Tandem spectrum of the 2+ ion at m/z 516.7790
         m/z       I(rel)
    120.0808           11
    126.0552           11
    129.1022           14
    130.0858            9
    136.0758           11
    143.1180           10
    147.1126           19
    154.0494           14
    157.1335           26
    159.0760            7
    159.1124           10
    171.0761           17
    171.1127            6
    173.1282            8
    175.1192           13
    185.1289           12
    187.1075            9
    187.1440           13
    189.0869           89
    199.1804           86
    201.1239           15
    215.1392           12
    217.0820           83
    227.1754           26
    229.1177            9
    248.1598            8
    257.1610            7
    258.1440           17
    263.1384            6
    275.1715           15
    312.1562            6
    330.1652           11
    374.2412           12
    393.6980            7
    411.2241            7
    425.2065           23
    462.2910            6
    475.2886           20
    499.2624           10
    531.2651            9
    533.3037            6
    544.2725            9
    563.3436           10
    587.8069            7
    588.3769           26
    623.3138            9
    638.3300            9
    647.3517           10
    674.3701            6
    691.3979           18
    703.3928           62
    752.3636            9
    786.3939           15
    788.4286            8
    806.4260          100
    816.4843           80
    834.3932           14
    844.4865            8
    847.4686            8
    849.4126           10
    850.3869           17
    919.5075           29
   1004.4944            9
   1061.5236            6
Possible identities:
- SELDLTVQK - strong, 90%
Mods: none | Theoretical neutral mass: 1031.5499 Da | Precursor error: -6.2 ppm | Cleavages seen: 7 of 8 | Order taken from the database: S1-E2
Interpreted peaks: {"y1-H2O": 129.1022, "y1-NH3": 130.0858, "y1": 147.1126, "a2": 189.0869, "b2": 217.0820, "y2-H2O": 257.1610, "y2-NH3": 258.1440, "y2": 275.1715, "b3-H2O": 312.1562, "b3": 330.1652, "y3": 374.2412, "y4": 475.2886, "y5": 588.3769, "y6": 703.3928, "y7": 816.4843}
Probably mixed in: LLDQTTLTK, charge 2, m/z 516.80; its peaks: b2 227.1754, y2 248.1598, y4 462.2910, y5 563.3436, y6 691.3979, y7 806.4260, y8 919.5075

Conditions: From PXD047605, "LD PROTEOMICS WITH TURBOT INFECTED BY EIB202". Origin (species): Scophthalmus maximus. Sample details: material: liver lipid droplets; time: 48 hours post-injection; treatment: PBS injection (control). For digestion, trypsin was used. The peptide ions were fragmented by HCD; the mass spectrometer was Q Exactive HF.